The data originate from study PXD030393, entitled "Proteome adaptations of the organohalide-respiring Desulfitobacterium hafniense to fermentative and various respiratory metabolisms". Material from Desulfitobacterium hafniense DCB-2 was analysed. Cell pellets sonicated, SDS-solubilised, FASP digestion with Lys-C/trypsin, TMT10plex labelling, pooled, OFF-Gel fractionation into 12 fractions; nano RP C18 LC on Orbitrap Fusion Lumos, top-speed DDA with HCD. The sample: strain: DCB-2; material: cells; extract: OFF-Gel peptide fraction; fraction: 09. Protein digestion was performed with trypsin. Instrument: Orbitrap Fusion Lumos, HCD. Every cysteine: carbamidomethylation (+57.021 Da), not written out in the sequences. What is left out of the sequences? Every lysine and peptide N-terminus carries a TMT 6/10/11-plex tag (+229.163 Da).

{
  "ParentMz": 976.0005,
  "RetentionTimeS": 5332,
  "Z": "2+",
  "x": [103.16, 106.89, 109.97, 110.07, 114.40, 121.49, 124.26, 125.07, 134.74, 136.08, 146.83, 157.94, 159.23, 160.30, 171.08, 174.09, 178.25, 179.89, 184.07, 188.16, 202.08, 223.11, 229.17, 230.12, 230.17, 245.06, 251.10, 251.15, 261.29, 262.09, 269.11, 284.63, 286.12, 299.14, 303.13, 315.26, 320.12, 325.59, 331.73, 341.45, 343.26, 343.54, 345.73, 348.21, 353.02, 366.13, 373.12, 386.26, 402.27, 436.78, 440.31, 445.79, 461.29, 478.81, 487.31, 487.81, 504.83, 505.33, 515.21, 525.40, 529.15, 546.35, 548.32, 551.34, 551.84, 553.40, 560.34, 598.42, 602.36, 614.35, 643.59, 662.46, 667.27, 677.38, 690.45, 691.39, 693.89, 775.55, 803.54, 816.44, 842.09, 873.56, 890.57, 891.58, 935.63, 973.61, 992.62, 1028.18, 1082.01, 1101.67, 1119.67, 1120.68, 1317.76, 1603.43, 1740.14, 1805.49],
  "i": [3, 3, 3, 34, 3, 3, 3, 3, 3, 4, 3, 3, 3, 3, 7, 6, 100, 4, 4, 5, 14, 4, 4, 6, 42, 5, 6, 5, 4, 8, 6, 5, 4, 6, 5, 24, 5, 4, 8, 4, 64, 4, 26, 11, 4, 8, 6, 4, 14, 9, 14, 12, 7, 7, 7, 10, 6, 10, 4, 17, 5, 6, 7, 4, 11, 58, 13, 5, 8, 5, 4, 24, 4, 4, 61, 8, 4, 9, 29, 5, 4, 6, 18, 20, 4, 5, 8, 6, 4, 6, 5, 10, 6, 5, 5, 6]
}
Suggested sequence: LPLHLSTQM[+15.9949]NSTNSY
Confidence: 99%
Formula: C81[13C]4H136N21[15N]O28S
Error: +7.4 ppm
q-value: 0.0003
From protein: Peptidase U32 (Dhaf_3558, B8FQB5)
Residues: 117-131
Specificity: one end was not made by the enzyme
Stretches of unproven order: T7-Q8, M9-N13, S14-Y15
Interpreted peaks: {"b1": 343.26, "b4": 690.45, "b3": 553.40, "cleaved tag": 230.17, "imm(H)": 110.07, "b5": 803.54, "a4": 662.46, "a1": 315.26, "b6 13C": 891.58, "b6": 890.57, "a3": 525.40, "b2": 440.31, "b8 2+": 560.34, "internal PLH": 348.21, "a5": 775.55, "y3-NH3": 366.13, "b7-H2O 2+": 487.31, "internal PLHLS": 548.32, "internal PLHL": 461.29, "b8-H2O": 1101.67, "y2": 269.11, "y2-H2O": 251.10, "b8": 1119.67, "b7-H2O": 973.61, "internal NST": 303.13, "y6-H2O": 667.27, "b8-H2O 2+": 551.34, "imm(Y)": 136.08}